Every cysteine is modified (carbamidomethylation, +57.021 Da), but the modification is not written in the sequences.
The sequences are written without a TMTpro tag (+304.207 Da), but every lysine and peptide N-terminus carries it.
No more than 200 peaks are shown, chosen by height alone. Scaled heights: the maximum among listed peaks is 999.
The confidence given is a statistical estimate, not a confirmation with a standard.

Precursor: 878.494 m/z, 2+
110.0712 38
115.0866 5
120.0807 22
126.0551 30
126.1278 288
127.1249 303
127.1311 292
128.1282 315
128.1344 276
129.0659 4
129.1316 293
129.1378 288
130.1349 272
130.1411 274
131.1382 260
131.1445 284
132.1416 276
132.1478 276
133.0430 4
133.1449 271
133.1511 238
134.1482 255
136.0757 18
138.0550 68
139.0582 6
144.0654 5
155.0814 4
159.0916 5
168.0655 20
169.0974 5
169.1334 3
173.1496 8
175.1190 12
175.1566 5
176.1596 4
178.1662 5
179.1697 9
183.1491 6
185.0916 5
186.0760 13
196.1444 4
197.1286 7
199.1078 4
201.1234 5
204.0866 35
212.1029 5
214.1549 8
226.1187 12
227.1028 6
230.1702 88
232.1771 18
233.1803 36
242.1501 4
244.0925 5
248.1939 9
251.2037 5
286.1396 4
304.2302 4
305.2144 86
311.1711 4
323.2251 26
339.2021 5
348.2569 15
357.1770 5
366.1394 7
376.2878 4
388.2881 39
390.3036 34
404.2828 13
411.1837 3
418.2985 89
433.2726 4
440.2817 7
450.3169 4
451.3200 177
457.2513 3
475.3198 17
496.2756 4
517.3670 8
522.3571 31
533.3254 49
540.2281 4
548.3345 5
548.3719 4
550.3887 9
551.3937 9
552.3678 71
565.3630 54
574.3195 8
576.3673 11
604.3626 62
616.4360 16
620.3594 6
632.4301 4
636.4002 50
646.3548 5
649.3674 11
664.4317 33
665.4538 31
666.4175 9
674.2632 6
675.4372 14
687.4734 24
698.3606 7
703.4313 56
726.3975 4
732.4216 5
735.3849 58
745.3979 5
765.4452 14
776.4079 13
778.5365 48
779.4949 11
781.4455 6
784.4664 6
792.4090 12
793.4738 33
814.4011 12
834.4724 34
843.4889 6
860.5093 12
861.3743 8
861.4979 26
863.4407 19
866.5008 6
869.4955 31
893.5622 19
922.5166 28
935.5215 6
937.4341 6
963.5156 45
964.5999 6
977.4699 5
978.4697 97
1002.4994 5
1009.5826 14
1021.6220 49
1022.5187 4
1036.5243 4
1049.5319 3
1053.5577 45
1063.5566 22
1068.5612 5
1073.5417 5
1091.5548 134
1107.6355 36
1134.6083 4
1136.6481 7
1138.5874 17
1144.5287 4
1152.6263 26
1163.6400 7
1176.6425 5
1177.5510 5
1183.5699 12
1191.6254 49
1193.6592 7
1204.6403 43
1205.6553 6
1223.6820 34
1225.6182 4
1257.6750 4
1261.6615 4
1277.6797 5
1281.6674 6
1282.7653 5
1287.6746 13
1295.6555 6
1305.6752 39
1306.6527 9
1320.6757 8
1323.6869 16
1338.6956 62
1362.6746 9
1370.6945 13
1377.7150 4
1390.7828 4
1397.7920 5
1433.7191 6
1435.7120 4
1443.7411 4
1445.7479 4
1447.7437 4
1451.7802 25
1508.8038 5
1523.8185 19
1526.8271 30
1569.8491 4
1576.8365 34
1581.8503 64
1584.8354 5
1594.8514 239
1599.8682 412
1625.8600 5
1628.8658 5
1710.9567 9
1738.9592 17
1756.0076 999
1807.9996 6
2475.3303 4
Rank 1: LGEVMEEVNK [0.99]
Calculated monoisotopic mass: 1754.9734 Da | Bond coverage: 9 of 9 | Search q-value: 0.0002 | Protein's organism: Rattus norvegicus | Measured neutral mass: 1754.973 Da | Stretches of unproven order: none
Interpreted peaks: reporter = 128.1282 | reporter = 127.1249 | reporter = 129.1316 | reporter = 127.1311 | reporter = 126.1278 | reporter = 129.1378 | reporter = 131.1445 | reporter = 132.1478 | reporter = 128.1344 | reporter = 132.1416 | reporter = 130.1411 | reporter = 130.1349 | reporter = 133.1449 | reporter = 131.1382 | reporter = 134.1482 | reporter = 133.1511 | y1 = 451.3200 | b1 = 418.2985 | whole tag = 305.2144 | y9 = 1338.6956 | b3 = 604.3626 | b4 = 703.4313 | y2 = 565.3630 | b8 = 1191.6254 | b6 = 963.5156 | y6 = 1053.5577 | b9 = 1305.6752 | b5 = 834.4724 | a1 = 390.3036 | y4 = 793.4738 | y3 = 664.4317 | precursor-H2O++ = 869.4955 | y5 = 922.5166 | y7 = 1152.6263 | b2 = 475.3198 | a4 = 675.4372 | a3 = 576.3673 | y9-H2O = 1320.6757 | a6 = 935.5215 | y8 = 1281.6674 | a9 = 1277.6797 | y2-NH3 = 548.3345 | y7-H2O = 1134.6083 | internal-GEV = 286.1396 | y6-NH3 = 1036.5243

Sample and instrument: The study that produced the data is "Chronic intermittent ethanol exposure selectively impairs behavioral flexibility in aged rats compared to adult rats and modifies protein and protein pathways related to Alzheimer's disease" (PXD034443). Biological source: Rattus norvegicus. The sample: material: hippocampus; time: young adult (8 weeks old at start); tmt mix: ethanol gavage and water gavage rats; fraction: 22. The proteins were cleaved with trypsin. Recorded on Q Exactive HF.